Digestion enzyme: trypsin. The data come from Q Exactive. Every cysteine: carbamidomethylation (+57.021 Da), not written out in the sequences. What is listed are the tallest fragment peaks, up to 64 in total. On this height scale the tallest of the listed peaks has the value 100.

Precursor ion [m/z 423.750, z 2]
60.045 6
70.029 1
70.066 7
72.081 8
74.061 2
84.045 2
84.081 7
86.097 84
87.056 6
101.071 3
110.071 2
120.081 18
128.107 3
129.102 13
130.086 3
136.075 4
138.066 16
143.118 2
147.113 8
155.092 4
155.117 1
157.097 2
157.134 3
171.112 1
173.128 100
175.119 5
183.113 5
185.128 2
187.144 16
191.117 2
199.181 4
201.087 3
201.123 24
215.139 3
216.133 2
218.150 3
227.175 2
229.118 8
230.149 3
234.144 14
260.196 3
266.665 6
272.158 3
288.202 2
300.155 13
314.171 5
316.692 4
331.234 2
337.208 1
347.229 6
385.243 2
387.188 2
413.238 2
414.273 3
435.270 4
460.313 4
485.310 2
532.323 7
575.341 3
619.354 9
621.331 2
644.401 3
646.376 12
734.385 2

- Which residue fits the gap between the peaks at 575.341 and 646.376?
  For a gap of 71.035, the match is alanine (A), with residue mass 71.037.

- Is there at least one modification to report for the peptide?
  Modifications to report: none.

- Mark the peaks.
  147.113 y1 +K
234.144 y2 +S
347.229 y3 +I
460.313 y4 +I
575.341 y5 +D
646.376 y6 +A
201.123 b2 +SL
272.158 b3 +A
387.188 b4 +D
129.102 y1-H2O
130.086 y1-NH3
216.133 y2-H2O
183.113 b2-H2O
60.045 a1
173.128 a2
157.134 LA-CO internal
185.128 LA internal
199.181 II-CO internal
227.175 II internal
229.118 DI internal
300.155 LAD internal
413.238 LADI internal
84.081 immonium K-NH3
86.097 immonium L/I

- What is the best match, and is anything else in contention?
  SLADIISK
Confidence: 99%